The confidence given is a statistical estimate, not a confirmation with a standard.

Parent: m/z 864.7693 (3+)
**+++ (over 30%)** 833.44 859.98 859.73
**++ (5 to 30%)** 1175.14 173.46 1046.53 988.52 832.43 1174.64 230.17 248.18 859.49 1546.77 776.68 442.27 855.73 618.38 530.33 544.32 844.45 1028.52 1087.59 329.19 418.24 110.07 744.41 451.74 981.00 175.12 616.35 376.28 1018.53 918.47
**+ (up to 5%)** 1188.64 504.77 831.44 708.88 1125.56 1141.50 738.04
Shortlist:
- (tmt)-VASEQSSQPTC(cam)TVGVWIDVGSR: near certain
Mods: a TMT 6/10/11-plex tag on the N-terminus and carbamidomethylation on C11
Mass error: +0.3 ppm
Explained intensity: 26%
Backbone bonds with an ion: 11 of 21
Source protein: Cytochrome b-c1 complex subunit 1, mitochondrial (UQCRC1, P31930)
Location: 59-80
Protein's organism: Homo sapiens
Residues the ladder does not order: V1-E4, P9-C11, G14-V15, W16-D18, V19-S21
Identified fragments:
175.12	y1
230.17	intact tag
418.24	y4
616.35	b4
744.41	b5
831.44	b6
832.43	y7
918.47	b7
988.52	y9
1018.53	a8
1028.52	b8-H2O
1046.53	b8
1087.59	y10
1188.64	y11
1546.77	y14

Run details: The sample originates from Homo sapiens. Conditions of this sample: material: sperm from semen; clinical group: normal. Proteins were cut into peptides with trypsin. Fragmentation by HCD; spectra measured on Orbitrap Fusion.